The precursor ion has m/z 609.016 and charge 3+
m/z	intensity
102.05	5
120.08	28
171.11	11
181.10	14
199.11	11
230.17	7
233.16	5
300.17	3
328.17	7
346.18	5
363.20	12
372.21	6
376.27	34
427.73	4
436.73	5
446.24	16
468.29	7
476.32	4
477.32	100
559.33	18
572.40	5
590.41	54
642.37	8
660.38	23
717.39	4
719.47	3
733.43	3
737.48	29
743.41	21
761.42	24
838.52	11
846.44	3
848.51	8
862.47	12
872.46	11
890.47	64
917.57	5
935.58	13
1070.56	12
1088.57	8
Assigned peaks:
| m/z | ion |
|---|---|
| 376.27 | y1 +K(tmt) |
| 477.32 | y2 +T |
| 590.41 | y3 +L |
| 737.48 | y4 +F |
| 838.52 | y5 +T |
| 935.58 | y6 +P |
| 468.29 | y6++ |
| 446.24 | b2 +(tmt)-SE |
| 559.33 | b3 +L |
| 660.38 | b4 +T |
| 761.42 | b5 +T |
| 890.47 | b6 +E |
| 1088.57 | b8 +PT |
| 572.40 | y3-H2O |
| 719.47 | y4-H2O |
| 917.57 | y6-H2O |
| 642.37 | b4-H2O |
| 743.41 | b5-H2O |
| 872.46 | b6-H2O |
| 1070.56 | b8-H2O |
| 733.43 | a5 |
| 862.47 | a6 |
| 171.11 | internal PT-CO |
| 181.10 | internal PT-H2O |
| 199.11 | internal PT |
| 328.17 | internal PTF-H2O |
| 346.18 | internal PTF |
| 102.05 | imm. E |
| 120.08 | imm. F |
| 230.17 | whole tag |
Interpretation: (tmt)-SELTTEPTFLTK(tmt)
ID confidence: very strong
Modified residues: a TMT 6/10/11-plex tag on the N-terminus and a TMT 6/10/11-plex tag on K12
Calculated mass: 1824.0286 Da
Source protein: Trehalase (CTHT_0056580, G0SCB0)
Neutral mass: 1824.026 Da
Order taken from the database: S1-E2

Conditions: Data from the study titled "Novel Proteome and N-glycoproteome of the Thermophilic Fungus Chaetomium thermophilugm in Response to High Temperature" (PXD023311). Derived from Thermochaetoides thermophila. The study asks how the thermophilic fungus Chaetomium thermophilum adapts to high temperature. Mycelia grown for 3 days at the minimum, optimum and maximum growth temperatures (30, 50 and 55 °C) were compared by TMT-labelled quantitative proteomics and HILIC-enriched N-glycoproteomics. Conditions of this sample: strain: CGMCC 3.17990; material: mycelium; medium: CCM medium; time: 3 days growth; temperature: 30, 50 and 55 °C mixed in one TMT set; fraction: 2. The sample was digested using trypsin. Fragment spectra were generated by HCD and measured on Q Exactive Plus.